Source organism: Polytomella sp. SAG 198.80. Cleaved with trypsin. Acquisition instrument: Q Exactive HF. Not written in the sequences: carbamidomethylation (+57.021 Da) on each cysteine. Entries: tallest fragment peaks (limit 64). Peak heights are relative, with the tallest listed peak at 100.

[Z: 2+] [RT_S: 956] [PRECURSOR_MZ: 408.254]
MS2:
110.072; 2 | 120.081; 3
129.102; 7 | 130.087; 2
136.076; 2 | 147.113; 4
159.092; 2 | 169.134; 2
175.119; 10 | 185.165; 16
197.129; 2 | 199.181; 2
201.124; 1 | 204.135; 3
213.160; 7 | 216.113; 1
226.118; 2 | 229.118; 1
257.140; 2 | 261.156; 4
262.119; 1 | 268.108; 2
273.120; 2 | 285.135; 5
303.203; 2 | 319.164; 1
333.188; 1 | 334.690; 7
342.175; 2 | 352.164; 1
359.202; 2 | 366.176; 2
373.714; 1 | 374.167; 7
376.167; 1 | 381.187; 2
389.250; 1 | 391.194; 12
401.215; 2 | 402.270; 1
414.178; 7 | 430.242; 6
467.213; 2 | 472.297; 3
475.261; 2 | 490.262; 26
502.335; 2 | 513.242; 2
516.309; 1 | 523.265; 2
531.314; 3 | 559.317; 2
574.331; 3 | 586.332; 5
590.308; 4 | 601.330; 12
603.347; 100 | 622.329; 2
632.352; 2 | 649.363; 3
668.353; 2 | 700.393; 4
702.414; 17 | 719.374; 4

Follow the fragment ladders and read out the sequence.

With m/z 408.254 and charge 2+, the precursor has a neutral mass of 814.493 Da.

Stepping through the y ions from the C-terminus, beginning from water plus a proton (19.018):
y1 175.119: +156.101 = R
y3 391.194: +216.075 = a gap that fits D + T, or E + S (order open)
y4 490.262: +99.068 = V
y5 603.347: +113.085 = L/I
y6 702.414: +99.067 = V
How far from the last y ion to MH+? 113.09 = L/I

Combined: LVLV{216.075}R. These steps give only the mass of each gap. L is written for L/I.

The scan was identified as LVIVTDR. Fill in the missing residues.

TD accounts for the 216.075 gap (calc. 216.075).
The peptide's calculated mass is 814.491 Da.

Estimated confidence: very high, 98%
Ion assignments:
175.119  y1
185.165  a2
201.124  internal VT
213.160  b2
273.120  y2-NH3
374.167  y3-NH3
391.194  y3
490.262  y4
603.347  y5
702.414  y6